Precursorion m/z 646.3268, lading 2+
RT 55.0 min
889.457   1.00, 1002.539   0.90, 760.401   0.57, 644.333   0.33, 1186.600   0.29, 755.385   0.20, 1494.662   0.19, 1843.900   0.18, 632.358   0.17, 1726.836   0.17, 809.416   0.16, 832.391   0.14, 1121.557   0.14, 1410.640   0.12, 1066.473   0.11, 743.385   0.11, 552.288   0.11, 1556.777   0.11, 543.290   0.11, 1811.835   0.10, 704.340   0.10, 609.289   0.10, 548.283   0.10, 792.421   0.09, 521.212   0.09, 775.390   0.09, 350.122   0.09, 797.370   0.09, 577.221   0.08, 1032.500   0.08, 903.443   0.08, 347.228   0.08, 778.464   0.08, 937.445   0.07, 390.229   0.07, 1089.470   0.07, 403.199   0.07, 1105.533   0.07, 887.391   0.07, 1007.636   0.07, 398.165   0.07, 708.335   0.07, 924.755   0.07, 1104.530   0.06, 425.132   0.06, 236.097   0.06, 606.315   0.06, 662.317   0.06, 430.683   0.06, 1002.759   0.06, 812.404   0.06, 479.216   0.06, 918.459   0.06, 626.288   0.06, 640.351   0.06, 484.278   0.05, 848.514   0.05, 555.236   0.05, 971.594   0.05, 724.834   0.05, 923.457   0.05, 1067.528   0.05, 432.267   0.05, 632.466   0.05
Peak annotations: {"y3 +TVK": 347.23, "y6 +EGV": 632.36, "y8 +EQ": 889.46, "y9 +I": 1002.54, "b3 +SW[Oxidation]I": 403.20, "y7-NH3": 743.39, "y10-H2O": 1186.60}
Match: SW[Oxidation]IEQEGVTVK
Assignment confidence: tentative, 40%
Other possibilities: n/a
Observed mass: 1290.639 Da

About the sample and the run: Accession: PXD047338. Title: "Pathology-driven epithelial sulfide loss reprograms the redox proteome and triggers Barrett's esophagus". Biological source: Homo sapiens. The sample: material: esophageal biopsy. Protein digestion was performed with trypsin. Acquisition was done on timsTOF Pro 2.